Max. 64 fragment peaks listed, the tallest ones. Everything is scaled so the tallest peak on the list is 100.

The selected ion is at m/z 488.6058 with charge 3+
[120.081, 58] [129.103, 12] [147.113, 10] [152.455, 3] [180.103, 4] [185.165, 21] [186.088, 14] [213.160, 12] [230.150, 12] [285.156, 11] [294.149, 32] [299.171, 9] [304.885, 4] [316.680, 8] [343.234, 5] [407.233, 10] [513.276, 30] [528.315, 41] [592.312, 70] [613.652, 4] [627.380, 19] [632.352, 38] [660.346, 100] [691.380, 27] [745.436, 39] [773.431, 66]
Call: DRAIGFLVGQIM[Oxidation]K
Conf.: confident
PTMs: oxidation on M12
Monoisotopic mass: 1462.7966 Da
Bond coverage: 7 of 12
Measured neutral mass: 1462.796 Da
Stretches of unproven order: D1-G5, G9-Q10
Fragment ions: 120.081 -> imm(F) | 129.103 -> y1-H2O | 147.113 -> y1 | 185.165 -> int(LV-CO) | 186.088 -> int(GQ) | 213.160 -> int(LV) | 230.150 -> y2-CH4SO | 285.156 -> int(VGQ) | 294.149 -> y2 | 299.171 -> int(GQI) | 343.234 -> y3-CH4SO | 407.233 -> y3 | 513.276 -> b5 | 528.315 -> y5-CH4SO | 592.312 -> y5 | 627.380 -> y6-CH4SO | 632.352 -> a6 | 660.346 -> b6 | 691.380 -> y6 | 745.436 -> a7 | 773.431 -> b7

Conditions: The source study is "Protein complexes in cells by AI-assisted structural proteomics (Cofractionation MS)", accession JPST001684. Source organism: Bacillus subtilis subsp. subtilis str. 168. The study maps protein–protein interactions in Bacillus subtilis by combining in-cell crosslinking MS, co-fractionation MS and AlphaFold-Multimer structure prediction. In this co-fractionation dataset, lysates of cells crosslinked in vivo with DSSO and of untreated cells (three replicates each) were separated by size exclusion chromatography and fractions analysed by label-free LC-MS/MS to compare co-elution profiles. Sample conditions: strain: 168. Digestion was done with trypsin. MS/MS acquired on Q Exactive.